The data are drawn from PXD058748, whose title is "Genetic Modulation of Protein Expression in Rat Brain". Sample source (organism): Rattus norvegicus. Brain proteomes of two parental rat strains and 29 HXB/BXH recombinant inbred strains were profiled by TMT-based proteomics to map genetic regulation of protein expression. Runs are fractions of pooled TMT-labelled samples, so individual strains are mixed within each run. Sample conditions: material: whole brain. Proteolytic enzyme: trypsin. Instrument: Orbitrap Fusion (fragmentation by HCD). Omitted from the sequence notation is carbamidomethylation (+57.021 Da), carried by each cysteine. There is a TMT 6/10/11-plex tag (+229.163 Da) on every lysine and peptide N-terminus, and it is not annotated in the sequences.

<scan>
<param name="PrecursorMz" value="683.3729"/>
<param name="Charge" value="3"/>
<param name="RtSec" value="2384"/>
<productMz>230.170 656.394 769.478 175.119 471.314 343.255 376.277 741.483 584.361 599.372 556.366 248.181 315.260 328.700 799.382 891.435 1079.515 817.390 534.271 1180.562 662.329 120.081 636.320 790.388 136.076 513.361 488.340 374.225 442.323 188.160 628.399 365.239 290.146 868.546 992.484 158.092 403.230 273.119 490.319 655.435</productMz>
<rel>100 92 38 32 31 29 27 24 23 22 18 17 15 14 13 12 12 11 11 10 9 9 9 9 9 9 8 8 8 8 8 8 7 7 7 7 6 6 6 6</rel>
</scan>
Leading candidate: LQQGIVTSTTQQMIDR
Confidence: 0.99
Chemical formula: C83[13C]4H151N24[15N]O29S
Monoisotopic mass: 2047.0935 Da
Mass error: +1.7 ppm
Cleavages seen: 15 of 15
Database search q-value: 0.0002
Protein match: Capping protein regulator and myosin 1 linker 1 (Carmil1, A0A8I6A2B1)
Position in protein: 678-693
Order not shown by the fragments: none
Marked peaks:
mz,ion
175.119,y1 +R
290.146,y2 +D
403.230,y3 +I
534.271,y4 +M
662.329,y5 +Q
790.388,y6 +Q
891.435,y7 +T
992.484,y8 +T
1079.515,y9 +S
1180.562,y10 +T
343.255,b1 +L
471.314,b2 +Q
599.372,b3 +Q
656.394,b4 +G
769.478,b5 +I
868.546,b6 +V
158.092,y1-NH3
273.119,y2-NH3
315.260,a1
628.399,a4
741.483,a5
230.170,whole tag